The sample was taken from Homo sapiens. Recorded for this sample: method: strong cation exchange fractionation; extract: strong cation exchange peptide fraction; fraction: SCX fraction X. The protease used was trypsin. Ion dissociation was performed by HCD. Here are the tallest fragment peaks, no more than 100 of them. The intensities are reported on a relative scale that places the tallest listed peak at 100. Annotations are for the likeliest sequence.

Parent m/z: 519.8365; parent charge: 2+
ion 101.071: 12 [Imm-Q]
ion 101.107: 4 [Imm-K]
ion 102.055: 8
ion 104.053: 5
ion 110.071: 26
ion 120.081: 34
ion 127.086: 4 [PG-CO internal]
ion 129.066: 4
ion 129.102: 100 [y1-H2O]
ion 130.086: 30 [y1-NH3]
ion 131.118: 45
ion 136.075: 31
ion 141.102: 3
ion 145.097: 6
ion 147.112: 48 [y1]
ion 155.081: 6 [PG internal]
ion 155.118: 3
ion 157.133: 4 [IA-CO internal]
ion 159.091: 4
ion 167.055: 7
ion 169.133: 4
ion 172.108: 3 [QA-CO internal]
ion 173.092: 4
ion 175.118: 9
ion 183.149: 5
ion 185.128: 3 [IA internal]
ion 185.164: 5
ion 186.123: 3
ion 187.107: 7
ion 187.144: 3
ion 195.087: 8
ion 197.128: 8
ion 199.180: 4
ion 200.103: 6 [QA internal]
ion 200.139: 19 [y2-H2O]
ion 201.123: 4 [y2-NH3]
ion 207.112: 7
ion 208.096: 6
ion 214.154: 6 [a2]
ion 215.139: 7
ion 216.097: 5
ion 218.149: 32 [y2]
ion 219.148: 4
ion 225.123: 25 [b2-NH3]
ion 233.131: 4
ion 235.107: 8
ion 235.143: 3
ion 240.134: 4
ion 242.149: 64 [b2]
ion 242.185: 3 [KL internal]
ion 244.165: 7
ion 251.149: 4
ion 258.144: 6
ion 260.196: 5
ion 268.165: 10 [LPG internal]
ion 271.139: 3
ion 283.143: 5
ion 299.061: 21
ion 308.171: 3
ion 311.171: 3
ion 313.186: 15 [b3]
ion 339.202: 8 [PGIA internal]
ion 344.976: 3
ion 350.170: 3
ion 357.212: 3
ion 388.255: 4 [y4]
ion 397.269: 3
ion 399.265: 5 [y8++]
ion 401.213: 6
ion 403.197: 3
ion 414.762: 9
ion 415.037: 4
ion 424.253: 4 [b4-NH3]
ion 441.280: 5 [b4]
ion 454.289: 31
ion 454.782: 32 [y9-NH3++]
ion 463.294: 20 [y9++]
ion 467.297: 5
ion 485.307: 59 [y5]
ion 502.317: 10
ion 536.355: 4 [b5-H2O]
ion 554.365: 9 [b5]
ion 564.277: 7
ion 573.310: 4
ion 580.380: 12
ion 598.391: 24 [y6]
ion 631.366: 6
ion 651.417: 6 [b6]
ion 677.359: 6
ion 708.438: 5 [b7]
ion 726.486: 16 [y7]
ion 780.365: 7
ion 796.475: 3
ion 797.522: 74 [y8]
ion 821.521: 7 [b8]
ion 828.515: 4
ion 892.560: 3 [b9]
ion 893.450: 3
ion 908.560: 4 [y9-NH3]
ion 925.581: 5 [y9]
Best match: IQAKLPGIAK
How sure: very high
PTMs: none | Chemical formula: C48H87N13O12 | Share of listed intensity explained: 59% | Bond coverage: 9 of 9 | Source protein: Reticulon-3 (RTN3, O95197) | Species: Homo sapiens